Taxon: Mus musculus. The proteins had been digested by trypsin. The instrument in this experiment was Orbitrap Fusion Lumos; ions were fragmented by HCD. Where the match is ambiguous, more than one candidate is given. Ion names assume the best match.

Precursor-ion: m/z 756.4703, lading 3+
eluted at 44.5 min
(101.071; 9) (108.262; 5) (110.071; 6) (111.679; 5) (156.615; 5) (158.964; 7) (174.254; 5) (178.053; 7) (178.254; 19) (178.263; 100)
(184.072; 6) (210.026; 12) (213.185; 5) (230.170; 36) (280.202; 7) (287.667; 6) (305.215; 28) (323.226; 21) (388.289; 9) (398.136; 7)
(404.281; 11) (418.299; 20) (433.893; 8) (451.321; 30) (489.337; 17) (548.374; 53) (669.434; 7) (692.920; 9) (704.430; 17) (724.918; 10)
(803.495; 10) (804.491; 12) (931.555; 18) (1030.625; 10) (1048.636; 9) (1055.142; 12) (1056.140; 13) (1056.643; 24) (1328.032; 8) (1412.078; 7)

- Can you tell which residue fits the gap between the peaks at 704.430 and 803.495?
  The residue mass of valine (V) is 99.068, which matches the gap of 99.065.

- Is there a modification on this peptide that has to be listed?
  Affirmative: a TMTpro tag on the N-terminus, a TMTpro tag on K9 and a TMTpro tag on K12.

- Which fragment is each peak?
  y1 +K(+304.21) at 451.32 | y2 +P at 548.37 | b1 +(+304.21)-L at 418.30 | b2 +A at 489.34 | b4 +SQ at 704.43 | b5 +V at 803.50 | b6 +Q at 931.56 | b7 +V at 1030.63 | immonium Q at 101.07 | tag ion at 305.22

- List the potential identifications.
  1. (+304.21)-LASQVQVQK(+304.21)EPK(+304.21) - 0.99

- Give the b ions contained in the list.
  b1, b2, b4, b5, b6 and b7.

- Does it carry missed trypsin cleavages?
  1 left uncut: after K9.